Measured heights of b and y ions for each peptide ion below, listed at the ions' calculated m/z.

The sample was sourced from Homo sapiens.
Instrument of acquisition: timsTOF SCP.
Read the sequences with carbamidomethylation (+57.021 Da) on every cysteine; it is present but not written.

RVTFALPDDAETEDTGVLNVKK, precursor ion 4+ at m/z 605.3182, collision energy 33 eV
575.330|1.00 "b5"
688.414|0.66 "b6"
865.926|0.42 "y16²⁺"
504.293|0.29 "b4"
858.541|0.23 "y8"
374.276|0.23 "y3"
488.319|0.22 "y4"
973.568|0.20 "y9"
601.403|0.17 "y5"
757.493|0.15 "y7"
301.205|0.13 "y5²⁺"
700.472|0.12 "y6"
429.774|0.12 "y8²⁺"
817.399|0.11 "y15²⁺"
275.208|0.11 "y2"
357.224|0.08 "b3"
393.237|0.08 "b7²⁺"
702.372|0.08 "y13²⁺"
508.264|0.08 "b9²⁺"
666.854|0.07 "y12²⁺"
602.333|0.07 "y11²⁺"
350.739|0.07 "y6²⁺"
1332.701|0.06 "y12"
1215.600|0.06 "b11"
1015.521|0.06 "b9"
1102.610|0.06 "y10"
900.494|0.05 "b8"
1203.658|0.05 "y11"
1518.765|0.04 "y14"
1131.579|0.04 "y21²⁺"
487.287|0.03 "y9²⁺"
759.886|0.03 "y14²⁺"
288.169|0.01 "b5²⁺"

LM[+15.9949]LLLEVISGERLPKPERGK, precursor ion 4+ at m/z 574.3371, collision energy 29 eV
406.243|1.00 "y7²⁺"
586.331|0.64 "y5"
633.867|0.45 "y11²⁺"
783.460|0.41 "y14²⁺"
924.562|0.40 "y8"
374.211|0.34 "b3"
600.379|0.27 "b5"
261.127|0.24 "b2"

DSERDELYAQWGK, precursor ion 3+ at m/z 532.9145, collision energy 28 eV
752.373|1.00 "y6"
732.279|0.91 "b6"
589.309|0.87 "y5"
390.214|0.75 "y3"
488.210|0.62 "b4"
697.839|0.62 "y11²⁺"
604.265|0.56 "b10²⁺"
1079.464|0.56 "b9"
518.272|0.54 "y4"
865.457|0.49 "y7"
366.643|0.46 "b6²⁺"
845.364|0.46 "b7"
603.237|0.40 "b5"
1008.427|0.27 "b8"

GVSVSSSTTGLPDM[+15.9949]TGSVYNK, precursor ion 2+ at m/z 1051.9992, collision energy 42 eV
604.294|1.00 "b7"
424.219|0.98 "y3"
1398.657|0.86 "y13"
768.389|0.75 "y7"
517.262|0.68 "b6"
1127.504|0.62 "y10"
976.495|0.59 "b11"
806.389|0.20 "b9"

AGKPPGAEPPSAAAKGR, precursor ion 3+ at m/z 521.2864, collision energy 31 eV
854.484|1.00 "y9"
427.746|0.97 "y9²⁺"
708.367|0.95 "b8"
354.214|0.93 "b4"
653.349|0.90 "y14²⁺"
257.161|0.85 "b3"
556.296|0.83 "y12²⁺"
983.527|0.79 "y10"
451.266|0.61 "b5"
1208.638|0.58 "y13"
604.823|0.43 "y13²⁺"
1111.585|0.34 "y12"
902.473|0.28 "b10"

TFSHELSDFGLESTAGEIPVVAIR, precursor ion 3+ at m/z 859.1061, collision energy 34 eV
654.430|1.00 "y6"
961.444|0.84 "b18²⁺"
1024.615|0.71 "y10"
327.719|0.59 "y6²⁺"
953.578|0.50 "y9"
904.902|0.43 "b17²⁺"
829.959|0.39 "y16²⁺"
563.335|0.37 "y11²⁺"
811.870|0.35 "b15²⁺"
767.514|0.33 "y7"
802.373|0.33 "b7"
617.791|0.33 "b11²⁺"
336.155|0.32 "b3"
512.811|0.31 "y10²⁺"
561.249|0.31 "b10²⁺"
1109.039|0.31 "b21²⁺"
606.851|0.31 "y12²⁺"
756.425|0.30 "y15²⁺"
671.372|0.29 "y13²⁺"
776.352|0.29 "b14²⁺"
840.381|0.29 "b16²⁺"
896.556|0.28 "y8"
1059.505|0.27 "b20²⁺"
359.240|0.27 "y3"
473.214|0.26 "b4"
682.312|0.26 "b12²⁺"
725.828|0.26 "b13²⁺"
1064.468|0.22 "b9"
557.377|0.21 "y5"
1121.490|0.20 "b10"
458.309|0.19 "y4"
1234.574|0.19 "b11"
602.257|0.18 "b5"
715.341|0.18 "b6"
1341.737|0.14 "y13"
1212.695|0.12 "y12"
1125.663|0.12 "y11"
1363.616|0.11 "b12"
917.400|0.05 "b8"
1144.558|0.03 "b22²⁺"

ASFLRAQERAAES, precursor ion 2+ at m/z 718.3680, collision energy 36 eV
533.268|1.00 "y5"
662.310|0.99 "y6"
306.145|0.89 "b3"
774.426|0.67 "b7"
861.406|0.67 "y8"
575.330|0.60 "b5"
903.468|0.58 "b8"
790.369|0.52 "y7"

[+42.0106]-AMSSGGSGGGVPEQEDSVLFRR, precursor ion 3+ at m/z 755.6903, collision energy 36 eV
533.202|1.00 "b6"
575.304|0.85 "y9²⁺"
688.352|0.83 "y11²⁺"
923.956|0.75 "y18²⁺"
1010.988|0.68 "y20²⁺"
419.159|0.65 "b4"
794.908|0.63 "y14²⁺"
866.934|0.63 "y16²⁺"
823.418|0.60 "y15²⁺"
967.472|0.60 "y19²⁺"
777.473|0.52 "y6"
332.127|0.36 "b3"
895.445|0.32 "y17²⁺"
791.299|0.07 "b10"

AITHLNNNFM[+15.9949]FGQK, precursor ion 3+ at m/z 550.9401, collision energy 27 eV
444.208|1.00 "y7²⁺"
479.261|0.82 "y4"
275.171|0.73 "y2"
439.728|0.72 "b8²⁺"
733.846|0.69 "y12²⁺"
764.405|0.68 "b7"
536.319|0.65 "b5"
773.365|0.62 "y6"
382.706|0.59 "b7²⁺"
650.362|0.49 "b6"
626.297|0.49 "y5"
332.193|0.38 "y3"
878.448|0.33 "b8"
513.262|0.32 "b9²⁺"
1025.516|0.32 "b9"
387.186|0.22 "y6²⁺"
423.235|0.19 "b4"

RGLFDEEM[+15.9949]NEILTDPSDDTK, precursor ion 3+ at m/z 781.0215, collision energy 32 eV
619.261|1.00 "b10²⁺"
1104.542|0.80 "y10"
675.803|0.72 "b11²⁺"
474.282|0.55 "b4"
1237.515|0.50 "b10"
878.374|0.48 "y8"
718.352|0.40 "b6"
777.326|0.39 "y7"
991.458|0.28 "y9"
662.299|0.23 "y6"